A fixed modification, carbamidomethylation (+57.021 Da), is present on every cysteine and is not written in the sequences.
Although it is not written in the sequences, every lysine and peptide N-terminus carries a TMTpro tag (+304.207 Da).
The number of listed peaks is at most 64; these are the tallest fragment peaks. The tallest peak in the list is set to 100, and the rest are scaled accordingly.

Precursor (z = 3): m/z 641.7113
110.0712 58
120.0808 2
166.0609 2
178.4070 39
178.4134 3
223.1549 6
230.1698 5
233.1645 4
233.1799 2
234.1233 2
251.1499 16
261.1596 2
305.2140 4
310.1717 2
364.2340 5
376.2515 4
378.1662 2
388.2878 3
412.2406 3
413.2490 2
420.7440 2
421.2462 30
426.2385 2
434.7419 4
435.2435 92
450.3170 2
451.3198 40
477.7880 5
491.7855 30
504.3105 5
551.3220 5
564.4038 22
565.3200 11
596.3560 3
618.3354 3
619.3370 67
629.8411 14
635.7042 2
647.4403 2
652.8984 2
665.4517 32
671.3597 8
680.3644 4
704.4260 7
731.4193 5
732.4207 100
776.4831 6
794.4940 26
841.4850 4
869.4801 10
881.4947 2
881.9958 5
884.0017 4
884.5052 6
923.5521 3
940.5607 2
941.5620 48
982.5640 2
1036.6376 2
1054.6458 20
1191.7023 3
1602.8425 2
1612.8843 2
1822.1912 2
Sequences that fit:
- AQDLHLFETLK (firm, 99%)
Calculated monoisotopic mass: 1922.1122 Da
Mass error: -0.1 ppm
Intensity explained: 82%
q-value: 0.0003
Protein: NBAS subunit of NRZ tethering complex (NBAS, A2RRP1)
Residues: 1723-1733
Organism: Homo sapiens
Observed mass: 1922.112 Da
Residues whose order the peaks leave open: none
Peak labels:
110.0712 58 immonium H
120.0808 2 immonium F
166.0609 2 n/a
178.4070 39 n/a
178.4134 3 n/a
223.1549 6 int LH-CO
230.1698 5 n/a
233.1645 4 int LF-CO
233.1799 2 n/a
234.1233 2 n/a
251.1499 16 int LH
261.1596 2 int LF
305.2140 4 cleaved tag
310.1717 2 n/a
364.2340 5 int LHL
376.2515 4 b1
378.1662 2 int FET
388.2878 3 n/a
412.2406 3 n/a
413.2490 2 n/a
420.7440 2 n/a
421.2462 30 n/a
426.2385 2 b5-H2O²⁺
434.7419 4 n/a
435.2435 92 b5²⁺
450.3170 2 n/a
451.3198 40 y1
477.7880 5 n/a
491.7855 30 b6²⁺
504.3105 5 b2
551.3220 5 n/a
564.4038 22 y2
565.3200 11 b7²⁺
596.3560 3 y7²⁺
618.3354 3 n/a
619.3370 67 b3
629.8411 14 b8²⁺
635.7042 2 prec-H2O³⁺
647.4403 2 y3-H2O
652.8984 2 y8²⁺
665.4517 32 y3
671.3597 8 b9-H2O²⁺
680.3644 4 b9²⁺
704.4260 7 a4
731.4193 5 n/a
732.4207 100 b4
776.4831 6 y4-H2O
794.4940 26 y4
841.4850 4 a5
869.4801 10 b5
881.4947 2 n/a
881.9958 5 n/a
884.0017 4 n/a
884.5052 6 n/a
923.5521 3 y5-H2O
940.5607 2 n/a
941.5620 48 y5
982.5640 2 b6
1036.6376 2 y6-H2O
1054.6458 20 y6
1191.7023 3 y7
1602.8425 2 n/a
1612.8843 2 n/a
1822.1912 2 n/a

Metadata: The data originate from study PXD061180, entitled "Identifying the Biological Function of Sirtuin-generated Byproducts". The analysed material came from Homo sapiens. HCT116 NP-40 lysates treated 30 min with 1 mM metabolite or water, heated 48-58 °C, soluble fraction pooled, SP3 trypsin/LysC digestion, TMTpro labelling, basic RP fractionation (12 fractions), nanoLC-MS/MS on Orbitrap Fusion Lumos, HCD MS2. Sample conditions: strain: HCT116; material: cell lysate; extract: soluble fraction after 48-58 °C heat gradient; multiplexed treatments: water control, O-acetyl-ADP-ribose, ADP-ribose, nicotinamide, NAD, AMP (1 mM each). enzyme=trypsin. MS instrument: Orbitrap Fusion Lumos | fragmentation: HCD.